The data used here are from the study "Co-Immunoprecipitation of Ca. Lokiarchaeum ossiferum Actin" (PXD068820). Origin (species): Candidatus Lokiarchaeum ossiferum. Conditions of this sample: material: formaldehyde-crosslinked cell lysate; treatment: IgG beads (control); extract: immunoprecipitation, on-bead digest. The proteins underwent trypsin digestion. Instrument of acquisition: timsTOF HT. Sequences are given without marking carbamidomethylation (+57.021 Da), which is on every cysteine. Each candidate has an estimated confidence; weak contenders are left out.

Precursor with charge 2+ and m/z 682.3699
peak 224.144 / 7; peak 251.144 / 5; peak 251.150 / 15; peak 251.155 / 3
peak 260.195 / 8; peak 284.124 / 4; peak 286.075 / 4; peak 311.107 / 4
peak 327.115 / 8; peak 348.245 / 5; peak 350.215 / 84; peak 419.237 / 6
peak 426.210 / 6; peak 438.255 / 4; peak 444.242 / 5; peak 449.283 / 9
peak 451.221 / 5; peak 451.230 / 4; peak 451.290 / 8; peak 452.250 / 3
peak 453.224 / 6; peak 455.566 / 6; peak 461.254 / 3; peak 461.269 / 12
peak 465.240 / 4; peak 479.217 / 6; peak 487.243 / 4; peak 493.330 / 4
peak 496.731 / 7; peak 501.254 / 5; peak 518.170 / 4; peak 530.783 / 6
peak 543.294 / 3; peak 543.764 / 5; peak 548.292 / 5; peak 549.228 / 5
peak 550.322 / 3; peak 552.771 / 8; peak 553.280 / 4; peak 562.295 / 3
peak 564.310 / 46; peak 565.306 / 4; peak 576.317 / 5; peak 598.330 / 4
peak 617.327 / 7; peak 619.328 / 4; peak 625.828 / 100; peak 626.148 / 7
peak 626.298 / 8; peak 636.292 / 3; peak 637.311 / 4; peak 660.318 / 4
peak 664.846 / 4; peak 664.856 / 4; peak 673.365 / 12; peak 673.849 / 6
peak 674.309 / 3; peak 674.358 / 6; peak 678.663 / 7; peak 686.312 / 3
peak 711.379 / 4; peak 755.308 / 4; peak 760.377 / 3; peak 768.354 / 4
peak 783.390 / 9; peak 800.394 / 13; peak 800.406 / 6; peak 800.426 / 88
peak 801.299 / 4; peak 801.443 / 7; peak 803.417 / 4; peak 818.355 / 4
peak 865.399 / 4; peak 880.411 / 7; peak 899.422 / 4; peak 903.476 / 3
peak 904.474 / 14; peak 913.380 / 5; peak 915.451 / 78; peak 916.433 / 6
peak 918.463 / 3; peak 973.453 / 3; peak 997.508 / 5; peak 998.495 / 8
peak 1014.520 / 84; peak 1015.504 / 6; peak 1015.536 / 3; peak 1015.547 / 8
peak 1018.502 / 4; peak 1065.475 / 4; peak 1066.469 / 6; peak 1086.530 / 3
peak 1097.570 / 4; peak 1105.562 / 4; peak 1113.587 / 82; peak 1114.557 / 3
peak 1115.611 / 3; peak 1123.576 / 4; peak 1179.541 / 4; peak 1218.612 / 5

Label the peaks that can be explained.
y(11)(2+) = 625.828 | y(7) = 800.426 | y(9) = 1014.520 | b(3) = 350.215 | y(10) = 1113.587 | y(8) = 915.451 | b(5) = 564.310 | b(2) = 251.150 | p-18(2+) = 673.365 | y(4) = 461.269 | b(4) = 449.283 | y(7)-17 = 783.390 | y(2) = 260.195 | b(10)(2+) = 552.771 | y(11)-17(2+) = 617.327 | p-17(2+) = 673.849 | y(9)-17 = 997.508 | y(10)-18(2+) = 548.292 | b(10)-18(2+) = 543.764 | y(4)-17 = 444.242 | int(HVVD) = 451.230 | b(10)-18 = 1086.530 | b(8) = 903.476

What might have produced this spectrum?
IHVVDPNQNSLK (confident, 99%)